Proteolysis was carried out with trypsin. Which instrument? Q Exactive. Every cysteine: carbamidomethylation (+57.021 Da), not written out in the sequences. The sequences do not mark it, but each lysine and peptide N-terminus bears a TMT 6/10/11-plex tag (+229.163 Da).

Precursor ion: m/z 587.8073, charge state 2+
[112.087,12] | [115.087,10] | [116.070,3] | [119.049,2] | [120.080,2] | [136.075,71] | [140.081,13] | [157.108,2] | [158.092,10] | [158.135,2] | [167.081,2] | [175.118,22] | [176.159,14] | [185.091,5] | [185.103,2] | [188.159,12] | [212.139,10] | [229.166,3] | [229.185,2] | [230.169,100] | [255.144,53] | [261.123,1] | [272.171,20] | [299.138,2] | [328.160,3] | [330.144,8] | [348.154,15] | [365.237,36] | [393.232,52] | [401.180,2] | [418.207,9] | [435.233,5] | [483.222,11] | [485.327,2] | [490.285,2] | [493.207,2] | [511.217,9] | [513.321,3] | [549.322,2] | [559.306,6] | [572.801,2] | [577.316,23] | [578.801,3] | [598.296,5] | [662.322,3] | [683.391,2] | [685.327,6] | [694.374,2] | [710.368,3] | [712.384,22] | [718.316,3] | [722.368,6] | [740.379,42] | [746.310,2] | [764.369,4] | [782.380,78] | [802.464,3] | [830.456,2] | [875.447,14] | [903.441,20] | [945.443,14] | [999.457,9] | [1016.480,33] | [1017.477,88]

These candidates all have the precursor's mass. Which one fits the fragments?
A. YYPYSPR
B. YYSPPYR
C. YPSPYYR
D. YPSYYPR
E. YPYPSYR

Candidate D, YPSYYPR. Counting the matched b and y ions gives 5 for A, 5 for B, 7 for C, 11 for D and 5 for E.

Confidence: 0.99
Marked peaks:
m/z 175.118: y1
m/z 272.171: y2
m/z 435.233: y3
m/z 598.296: y4
m/z 685.327: y5
m/z 782.380: y6
m/z 393.232: b1
m/z 490.285: b2
m/z 577.316: b3
m/z 740.379: b4
m/z 903.441: b5
m/z 157.108: y1-H2O
m/z 158.092: y1-NH3
m/z 255.144: y2-NH3
m/z 418.207: y3-NH3
m/z 764.369: y6-H2O
m/z 559.306: b3-H2O
m/z 722.368: b4-H2O
m/z 365.237: a1
m/z 549.322: a3
m/z 712.384: a4
m/z 875.447: a5
m/z 578.801: p-H2O^2
m/z 167.081: PS-H2O internal
m/z 185.091: PS internal
m/z 261.123: YP internal
m/z 330.144: PSY-H2O internal
m/z 348.154: PSY internal
m/z 511.217: PSYY internal
m/z 112.087: imm R-NH3
m/z 136.075: imm Y
m/z 230.169: tag ion